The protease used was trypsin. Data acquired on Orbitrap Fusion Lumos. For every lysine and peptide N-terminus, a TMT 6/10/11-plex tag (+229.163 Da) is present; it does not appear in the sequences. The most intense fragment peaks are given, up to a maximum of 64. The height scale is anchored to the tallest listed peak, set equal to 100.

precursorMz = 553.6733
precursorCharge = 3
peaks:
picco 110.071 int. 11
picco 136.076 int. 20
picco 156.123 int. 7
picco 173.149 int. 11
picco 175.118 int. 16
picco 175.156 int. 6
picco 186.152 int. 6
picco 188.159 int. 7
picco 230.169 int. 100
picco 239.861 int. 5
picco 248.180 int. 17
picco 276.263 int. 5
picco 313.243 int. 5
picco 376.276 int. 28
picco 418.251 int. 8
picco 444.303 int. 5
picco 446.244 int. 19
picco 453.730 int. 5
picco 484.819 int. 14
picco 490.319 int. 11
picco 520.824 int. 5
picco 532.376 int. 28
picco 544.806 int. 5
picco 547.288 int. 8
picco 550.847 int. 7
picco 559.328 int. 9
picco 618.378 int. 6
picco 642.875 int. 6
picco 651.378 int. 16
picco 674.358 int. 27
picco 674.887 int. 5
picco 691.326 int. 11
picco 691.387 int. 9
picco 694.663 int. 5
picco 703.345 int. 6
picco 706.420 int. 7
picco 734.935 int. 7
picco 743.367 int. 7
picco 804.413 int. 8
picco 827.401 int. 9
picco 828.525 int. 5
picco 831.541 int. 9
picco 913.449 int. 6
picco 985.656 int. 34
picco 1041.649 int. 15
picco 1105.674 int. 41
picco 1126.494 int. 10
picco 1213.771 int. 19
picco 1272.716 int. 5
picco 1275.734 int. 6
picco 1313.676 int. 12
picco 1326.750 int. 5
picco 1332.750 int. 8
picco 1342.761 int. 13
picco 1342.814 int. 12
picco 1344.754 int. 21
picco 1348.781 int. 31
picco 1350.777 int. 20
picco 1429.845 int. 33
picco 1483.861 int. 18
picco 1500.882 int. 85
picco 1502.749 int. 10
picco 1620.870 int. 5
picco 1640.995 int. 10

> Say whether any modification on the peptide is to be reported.
Yes, this peptide carries oxidation on H5.

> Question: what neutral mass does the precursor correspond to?
The value is 1657.998 Da, the product of (m/z − 1.00728) and 3.

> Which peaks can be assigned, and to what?
imm. H: 110.071
whole tag: 230.169
y1: 376.276
a2: 418.251
b2: 446.244
y4-NH3²⁺: 484.819
y5²⁺: 550.847
b3: 559.328
b4: 674.358
b5: 827.401
y4: 985.656
y6: 1213.771
y7: 1342.814

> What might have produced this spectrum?
SEIDH[Oxidation]VKK
Confidence: high

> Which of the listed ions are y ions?
y1, y4, y5, y6 and y7.